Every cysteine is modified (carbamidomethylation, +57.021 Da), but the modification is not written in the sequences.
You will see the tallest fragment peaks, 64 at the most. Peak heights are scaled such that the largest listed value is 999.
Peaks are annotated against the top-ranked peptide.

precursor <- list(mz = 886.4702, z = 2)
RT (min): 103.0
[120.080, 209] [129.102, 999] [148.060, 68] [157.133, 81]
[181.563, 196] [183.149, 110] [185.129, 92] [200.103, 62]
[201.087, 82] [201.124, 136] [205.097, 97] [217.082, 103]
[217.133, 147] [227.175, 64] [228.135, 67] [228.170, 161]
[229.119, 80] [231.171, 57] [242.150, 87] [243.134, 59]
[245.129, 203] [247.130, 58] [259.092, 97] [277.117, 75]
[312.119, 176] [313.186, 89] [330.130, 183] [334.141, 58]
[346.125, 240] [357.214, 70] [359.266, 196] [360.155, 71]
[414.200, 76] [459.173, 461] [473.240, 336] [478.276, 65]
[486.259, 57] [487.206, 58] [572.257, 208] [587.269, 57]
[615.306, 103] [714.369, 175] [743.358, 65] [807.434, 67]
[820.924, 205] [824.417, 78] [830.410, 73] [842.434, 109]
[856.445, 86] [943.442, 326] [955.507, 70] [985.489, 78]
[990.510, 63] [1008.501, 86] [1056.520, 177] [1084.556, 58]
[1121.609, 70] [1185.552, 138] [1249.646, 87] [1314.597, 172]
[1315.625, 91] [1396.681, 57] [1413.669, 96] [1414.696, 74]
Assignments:
231.171: y2 +VL
359.266: y3 +K
201.087: b2 +(ac)-AS
330.130: b3 +E
459.173: b4 +E
572.257: b5 +L
943.442: b8 +QKD
1056.520: b9 +L
1185.552: b10 +E
1314.597: b11 +E
1413.669: b12 +V
820.924: b14^2+ +KV
312.119: b3-H2O
346.125: int SEE
357.214: int KDL
486.259: int KDLE
487.206: int DLEE
Proposed sequence: (ac)-ASEELQKDLEEVKVL (prob. 99%)
Molecular formula: C77H130N18O29
Explained intensity: 35%
Bond coverage: 11 of 14
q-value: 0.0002
From protein: Calcyclin-binding protein (CACYBP, Q9HB71)
Position in protein: 2-16
Protein's organism: Homo sapiens
Neutral mass: 1770.926 Da
Stretches of unproven order: A1-S2, Q6-D8

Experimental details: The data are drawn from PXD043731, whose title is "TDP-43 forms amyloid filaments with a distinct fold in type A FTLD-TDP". Taxon: Homo sapiens. The protease used was chymotrypsin. Acquisition details: instrument Orbitrap Eclipse, fragmentation HCD.